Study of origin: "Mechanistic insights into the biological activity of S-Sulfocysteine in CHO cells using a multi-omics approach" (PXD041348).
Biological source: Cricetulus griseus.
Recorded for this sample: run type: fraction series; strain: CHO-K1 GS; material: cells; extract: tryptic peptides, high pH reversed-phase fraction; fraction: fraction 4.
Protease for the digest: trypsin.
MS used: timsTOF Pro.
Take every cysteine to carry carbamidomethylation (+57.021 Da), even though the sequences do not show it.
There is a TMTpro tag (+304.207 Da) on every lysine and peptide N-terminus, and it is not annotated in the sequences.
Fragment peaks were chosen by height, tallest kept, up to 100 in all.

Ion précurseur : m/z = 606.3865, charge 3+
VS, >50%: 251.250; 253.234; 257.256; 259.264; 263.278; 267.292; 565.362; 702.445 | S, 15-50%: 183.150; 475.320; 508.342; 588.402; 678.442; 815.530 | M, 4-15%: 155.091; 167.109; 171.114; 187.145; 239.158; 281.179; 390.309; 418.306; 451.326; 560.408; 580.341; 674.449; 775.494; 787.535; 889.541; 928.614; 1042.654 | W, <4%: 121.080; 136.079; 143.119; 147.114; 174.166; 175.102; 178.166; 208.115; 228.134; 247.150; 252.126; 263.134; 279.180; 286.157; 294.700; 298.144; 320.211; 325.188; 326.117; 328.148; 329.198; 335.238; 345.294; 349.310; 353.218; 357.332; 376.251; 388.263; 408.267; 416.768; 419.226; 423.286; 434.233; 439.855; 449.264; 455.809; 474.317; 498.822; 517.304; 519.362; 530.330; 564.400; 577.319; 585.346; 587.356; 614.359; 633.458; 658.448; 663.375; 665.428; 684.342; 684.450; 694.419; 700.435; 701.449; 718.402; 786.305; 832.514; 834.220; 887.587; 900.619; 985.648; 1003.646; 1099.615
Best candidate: LGINLLGGPLGGK
Est. probability: 99%
Other possibilities: none close
Elemental formula: C71[13C]14H147N17[15N]4O21; Precursor error: -3.0 ppm; Intensity explained: 36%; Backbone bonds with an ion: 12 of 12
Explained peaks:
int(LGG) 228.134
int(LGGP) 325.188
a1 390.309
y6^2 416.768
y1 451.326
b2 475.320
y2 508.342
a3 560.408
y3 565.362
b3 588.402
a4 674.449
y4 678.442
y12^2 700.435
b4 702.445
y5 775.494
a5 787.535
b5 815.530
y6 832.514
y7 889.541
a6 900.619
b6 928.614
b7 985.648
b8 1042.654